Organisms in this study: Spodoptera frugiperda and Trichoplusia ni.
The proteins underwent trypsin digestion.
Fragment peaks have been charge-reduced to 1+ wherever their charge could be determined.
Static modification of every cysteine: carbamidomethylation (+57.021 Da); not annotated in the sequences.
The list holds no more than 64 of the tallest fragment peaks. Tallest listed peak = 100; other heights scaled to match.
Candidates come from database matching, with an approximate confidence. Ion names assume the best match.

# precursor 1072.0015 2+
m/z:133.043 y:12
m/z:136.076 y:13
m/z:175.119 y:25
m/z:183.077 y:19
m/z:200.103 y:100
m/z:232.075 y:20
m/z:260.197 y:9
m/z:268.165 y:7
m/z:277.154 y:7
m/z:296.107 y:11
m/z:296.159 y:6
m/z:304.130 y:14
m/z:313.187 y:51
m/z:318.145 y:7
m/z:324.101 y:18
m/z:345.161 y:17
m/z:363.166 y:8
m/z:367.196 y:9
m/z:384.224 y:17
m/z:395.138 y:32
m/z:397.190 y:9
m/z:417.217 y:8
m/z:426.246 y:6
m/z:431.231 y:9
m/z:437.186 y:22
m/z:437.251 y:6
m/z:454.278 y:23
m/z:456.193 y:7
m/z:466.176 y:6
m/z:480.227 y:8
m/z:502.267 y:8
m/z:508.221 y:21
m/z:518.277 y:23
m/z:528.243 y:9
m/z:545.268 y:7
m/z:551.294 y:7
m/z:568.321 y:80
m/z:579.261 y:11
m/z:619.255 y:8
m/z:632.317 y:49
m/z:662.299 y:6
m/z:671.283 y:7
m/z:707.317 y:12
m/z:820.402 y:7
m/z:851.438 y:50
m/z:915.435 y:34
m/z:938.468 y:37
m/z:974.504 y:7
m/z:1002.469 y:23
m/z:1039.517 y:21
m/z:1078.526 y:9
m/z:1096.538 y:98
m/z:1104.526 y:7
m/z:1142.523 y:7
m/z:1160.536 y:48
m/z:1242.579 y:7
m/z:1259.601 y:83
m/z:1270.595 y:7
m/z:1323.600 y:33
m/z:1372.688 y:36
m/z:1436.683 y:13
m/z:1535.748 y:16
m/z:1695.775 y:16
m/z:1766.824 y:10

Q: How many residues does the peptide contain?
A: It has 19 residues.

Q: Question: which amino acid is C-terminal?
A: Arginine [R].

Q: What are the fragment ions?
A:
y1 175.119
y4 518.277
y5 632.317
y8 915.435
y9 1002.469
y11 1160.536
y12 1323.600
y12^2 662.299
y13 1436.683
b2 200.103
b3 313.187
b4 384.224
b6 707.317
b7 820.402
y4-CH4SO 454.278
y5-CH4SO 568.321
y8-CH4SO 851.438
y9-CH4SO 938.468
y10-CH4SO 1039.517
y11-CH4SO 1096.538
y11-H2O 1142.523
y12-CH4SO 1259.601
y13-CH4SO 1372.688
y14-CH4SO 1535.748
y15-CH4SO 1695.775
y16-CH4SO 1766.824
b2-NH3 183.077
b3-NH3 296.159
b4-NH3 367.196
internal IAC 345.161
internal ACY 395.138
internal CYL 437.186
internal IACY 508.221
Imm-C(cam) 133.043
Imm-Y 136.076

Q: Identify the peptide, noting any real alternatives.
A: AQIACYLYGTSPADNPM(ox)VR
Match probability: 99%

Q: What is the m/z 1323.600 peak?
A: The signal at m/z 1323.600 is annotated y12: the last 12 residues (YGTSPADNPMVR), charge 1+.

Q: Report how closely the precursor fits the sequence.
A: Calculated m/z: 1072.0010; error: +0.5 ppm.

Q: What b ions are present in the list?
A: b2, b3, b4, b6 and b7.